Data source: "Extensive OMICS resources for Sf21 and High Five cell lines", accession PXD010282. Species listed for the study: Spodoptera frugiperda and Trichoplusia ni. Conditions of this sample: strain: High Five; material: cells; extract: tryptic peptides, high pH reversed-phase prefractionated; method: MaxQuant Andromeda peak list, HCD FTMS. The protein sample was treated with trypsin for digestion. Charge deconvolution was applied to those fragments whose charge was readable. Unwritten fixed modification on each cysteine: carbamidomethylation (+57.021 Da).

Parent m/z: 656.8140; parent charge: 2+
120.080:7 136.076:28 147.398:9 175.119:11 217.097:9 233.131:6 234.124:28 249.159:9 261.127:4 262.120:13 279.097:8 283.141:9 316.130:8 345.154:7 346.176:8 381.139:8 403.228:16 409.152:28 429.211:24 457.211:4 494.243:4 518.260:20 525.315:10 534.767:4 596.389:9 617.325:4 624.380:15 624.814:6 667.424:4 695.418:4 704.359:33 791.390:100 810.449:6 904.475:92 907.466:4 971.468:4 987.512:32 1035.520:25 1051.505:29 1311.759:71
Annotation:
120.08,imm F
175.12,y1
233.13,int(M[+15.9949]L-CO)
234.12,a2
261.13,int(M[+15.9949]L)
262.12,b2
345.15,b3-CH4SO
403.23,y3
409.15,b3
518.26,y4
617.33,y5
624.81,prec-CH4SO(2+)
704.36,y6
791.39,y7
904.48,y8
987.51,y9-CH4SO
1051.51,y9
Proposed peptide: NFM[+15.9949]LSSVDVER
Probability correct: 0.99
Modified residues: oxidation on M3
Molecular formula: C55H89N15O20S
Calculated monoisotopic mass: 1311.6129 Da
Matched intensity: 61%
Backbone bonds with an ion: 8 of 10
Precursor neutral mass: 1311.613 Da